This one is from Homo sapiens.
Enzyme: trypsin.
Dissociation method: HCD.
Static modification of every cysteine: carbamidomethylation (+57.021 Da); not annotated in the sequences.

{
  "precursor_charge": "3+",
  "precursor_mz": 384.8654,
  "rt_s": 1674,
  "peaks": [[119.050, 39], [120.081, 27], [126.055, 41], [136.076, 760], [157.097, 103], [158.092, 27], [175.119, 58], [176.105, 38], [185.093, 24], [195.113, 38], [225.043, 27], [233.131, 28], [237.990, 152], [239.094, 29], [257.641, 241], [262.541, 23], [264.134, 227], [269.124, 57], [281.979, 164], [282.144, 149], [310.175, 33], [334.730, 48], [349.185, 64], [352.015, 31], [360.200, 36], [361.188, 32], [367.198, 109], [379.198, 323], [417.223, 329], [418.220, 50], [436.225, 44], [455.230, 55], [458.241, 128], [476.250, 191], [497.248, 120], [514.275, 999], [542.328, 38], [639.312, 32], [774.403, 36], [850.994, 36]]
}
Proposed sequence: SPPPPYPGNAR (very high, 98%)
Modifications: none | Formula: C52H77N15O15 | Theoretical neutral mass: 1151.5724 Da | Mass error: +1.7 ppm | Bonds covered: 8 of 10 | Species: Homo sapiens | Neutral mass: 1151.574 Da | Order taken from the database: S1-P2, N9-A10
Peak labels: 136.076 -> Y immonium | 157.097 -> a2 | 158.092 -> y1-17 | 175.119 -> y1 | 185.093 -> b2 | 195.113 -> internal-PP | 257.641 -> y5(2+) | 264.134 -> b3-18 | 269.124 -> internal-PGN | 282.144 -> b3 | 360.200 -> y3 | 361.188 -> b4-18 | 379.198 -> b4 | 417.223 -> y4 | 436.225 -> y8(2+) | 455.230 -> internal-PPPY | 458.241 -> b5-18 | 476.250 -> b5 | 497.248 -> y5-17 | 514.275 -> y5 | 639.312 -> b6